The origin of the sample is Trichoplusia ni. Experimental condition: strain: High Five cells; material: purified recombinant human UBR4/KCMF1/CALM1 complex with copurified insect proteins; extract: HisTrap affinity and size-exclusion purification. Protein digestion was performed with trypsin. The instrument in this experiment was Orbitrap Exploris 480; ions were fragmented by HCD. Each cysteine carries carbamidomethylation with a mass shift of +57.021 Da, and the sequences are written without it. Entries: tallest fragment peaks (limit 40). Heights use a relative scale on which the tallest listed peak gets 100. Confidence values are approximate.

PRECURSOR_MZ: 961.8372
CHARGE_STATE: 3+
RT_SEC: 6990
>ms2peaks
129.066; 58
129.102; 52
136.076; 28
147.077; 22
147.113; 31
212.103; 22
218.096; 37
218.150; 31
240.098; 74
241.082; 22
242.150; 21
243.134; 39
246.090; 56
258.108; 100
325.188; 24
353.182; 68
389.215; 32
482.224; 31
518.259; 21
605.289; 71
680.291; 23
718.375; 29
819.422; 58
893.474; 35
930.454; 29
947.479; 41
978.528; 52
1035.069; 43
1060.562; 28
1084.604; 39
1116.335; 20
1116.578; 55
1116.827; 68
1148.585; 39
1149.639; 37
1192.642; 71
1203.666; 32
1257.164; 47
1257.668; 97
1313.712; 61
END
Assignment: EQLESEVLGLRAELQQLQTLSENQK (0.99)
Chemical formula: C122H207N35O45; Calculated monoisotopic mass: 2882.4985 Da; Mass error: -3.0 ppm; Intensity explained: 68%; Bond coverage: 15 of 24; Organism: Trichoplusia ni; Observed mass: 2882.490 Da; Stretches of unproven order: E1-Q2, S5-E6, G9-L10, R11-Q16, N23-Q24
Assigned peaks: 129.102 is y_1-H2O; 147.113 is y_1; 240.098 is b_2-H2O; 241.082 is b_2-NH3; 242.150 is int(QL); 243.134 is int(LE); 258.108 is b_2; 353.182 is b_3-H2O; 389.215 is y_3; 482.224 is b_4-H2O; 518.259 is y_4; 605.289 is y_5; 718.375 is y_6; 819.422 is y_7; 893.474 is y_15^2; 930.454 is y_8-NH3; 947.479 is y_8; 978.528 is y_17^2; 1035.069 is y_18^2; 1060.562 is y_9; 1084.604 is y_19^2; 1192.642 is y_21^2; 1257.164 is y_22^2; 1257.668 is y_22^2+i; 1313.712 is y_23^2